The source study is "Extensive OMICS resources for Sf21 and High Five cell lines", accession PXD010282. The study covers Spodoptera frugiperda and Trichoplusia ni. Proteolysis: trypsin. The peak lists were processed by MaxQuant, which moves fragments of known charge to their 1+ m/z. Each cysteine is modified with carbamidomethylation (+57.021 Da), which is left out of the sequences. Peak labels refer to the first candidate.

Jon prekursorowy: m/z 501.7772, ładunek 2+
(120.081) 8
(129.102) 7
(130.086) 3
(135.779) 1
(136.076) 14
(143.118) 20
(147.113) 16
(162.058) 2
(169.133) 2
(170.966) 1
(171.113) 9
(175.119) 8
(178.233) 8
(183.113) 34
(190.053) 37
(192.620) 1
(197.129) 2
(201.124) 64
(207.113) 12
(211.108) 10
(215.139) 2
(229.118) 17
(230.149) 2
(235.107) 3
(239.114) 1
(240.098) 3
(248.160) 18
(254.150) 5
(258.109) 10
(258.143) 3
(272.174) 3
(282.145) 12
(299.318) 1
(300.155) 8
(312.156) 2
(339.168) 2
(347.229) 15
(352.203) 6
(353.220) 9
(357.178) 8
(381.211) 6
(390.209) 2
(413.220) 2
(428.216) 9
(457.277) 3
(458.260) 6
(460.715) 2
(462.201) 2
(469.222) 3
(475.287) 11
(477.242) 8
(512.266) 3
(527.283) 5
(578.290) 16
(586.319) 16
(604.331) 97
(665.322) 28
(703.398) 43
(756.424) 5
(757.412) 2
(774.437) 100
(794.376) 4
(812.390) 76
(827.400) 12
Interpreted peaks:
y1	147.113
y2	248.160
y3	347.229
y4	475.287
y5	604.331
y6	703.398
y6²⁺	352.203
y7	774.437
b2	229.118
b3	300.155
y1-H2O	129.102
y1-NH3	130.086
y2-H2O	230.149
y4-H2O	457.277
y4-NH3	458.260
y5-H2O	586.319
y7-H2O	756.424
y7-NH3	757.412
b2-H2O	211.108
b3-H2O	282.145
b4-H2O	381.211
a2	201.124
int VA-CO	143.118
int VA	171.113
int EQ-H2O	240.098
int EQ	258.109
int VEQ-H2O	339.168
int VEQ	357.178
int AVEQ	428.216
Shortlist:
1. EVAVEQVTK 99%
Mass error: +0.5 ppm
Explained intensity: 62%
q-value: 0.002
Protein match: Claspin-like (LOC113498472, A0A7E5W171)
Residues: 2046-2054
Organism: Trichoplusia ni
Neutral mass: 1001.540 Da
Order not fixed by the main ion series: E1-V2